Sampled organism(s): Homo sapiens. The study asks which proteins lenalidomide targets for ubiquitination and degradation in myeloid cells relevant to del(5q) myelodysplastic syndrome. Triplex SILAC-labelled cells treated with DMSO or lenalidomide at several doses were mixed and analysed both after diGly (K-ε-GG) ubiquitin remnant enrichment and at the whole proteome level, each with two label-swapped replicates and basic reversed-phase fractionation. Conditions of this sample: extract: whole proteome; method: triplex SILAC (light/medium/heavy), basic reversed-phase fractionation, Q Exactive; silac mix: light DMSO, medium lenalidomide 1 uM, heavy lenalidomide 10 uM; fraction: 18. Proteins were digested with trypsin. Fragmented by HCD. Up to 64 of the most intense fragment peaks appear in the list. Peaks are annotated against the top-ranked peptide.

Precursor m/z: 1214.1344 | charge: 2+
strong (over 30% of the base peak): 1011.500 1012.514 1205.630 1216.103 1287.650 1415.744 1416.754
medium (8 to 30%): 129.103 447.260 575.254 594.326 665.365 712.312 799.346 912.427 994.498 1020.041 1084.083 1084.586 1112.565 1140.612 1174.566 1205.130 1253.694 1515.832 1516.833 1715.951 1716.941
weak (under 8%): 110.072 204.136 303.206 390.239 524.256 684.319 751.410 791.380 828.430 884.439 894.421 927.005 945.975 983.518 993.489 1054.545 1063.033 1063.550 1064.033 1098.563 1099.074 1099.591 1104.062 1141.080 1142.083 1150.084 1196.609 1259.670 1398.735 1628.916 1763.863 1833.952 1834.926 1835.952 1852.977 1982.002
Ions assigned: 204.136 [y2+ +GK], 303.206 [y3+ +V], 390.239 [y4+ +S], 447.260 [y5+ +G], 594.326 [y6+ +F], 665.365 [y7+ +A], 828.430 [y8+ +Y], 1012.514 [y10+ +PS], 1140.612 [y11+ +K], 1253.694 [y12+ +L], 1416.754 [y13+ +Y], 1515.832 [y14+ +V], 1628.916 [y15+ +I], 1715.951 [y16+ +S], 927.005 [y17++ +H], 1020.041 [y19++ +GE], 1084.083 [y20++ +K], 575.254 [b5+], 712.312 [b6+ +H], 799.346 [b7+ +S], 912.427 [b8+ +I], 1011.500 [b9+ +V], 1174.566 [b10+ +Y], 1287.650 [b11+ +L], 1415.744 [b12+ +K], 1833.952 [b16+], 1063.033 [b19++ +FGS], 1112.565 [b20++ +V], 1141.080 [b21++ +G], 129.103 [y1-H2O+], 994.498 [y10-H2O+], 894.421 [b8-H2O+], 993.489 [b9-H2O+], 1398.735 [b12-NH3+], 1104.062 [b20-NH3++], 684.319 [a6+], 884.439 [a8+], 1205.130 [precursor-H2O++], 1205.630 [precursor-NH3++], 110.072 [imm. H], 1084.586 [y20++ iso1], 1516.833 [y14+ iso1], 1716.941 [y16+ iso1]
Proposed peptides:
- MEKGEHSIVYLKPSYAFGSVGK - 99%
Modified residues: none | Theoretical neutral mass: 2426.2304 Da | Error: +9.8 ppm | Intensity explained: 84% | Bond coverage: 18 of 21 | Protein: Peptidyl-prolyl cis-trans isomerase FKBP4 (FKBP4, Q02790) | Position in protein: 211-232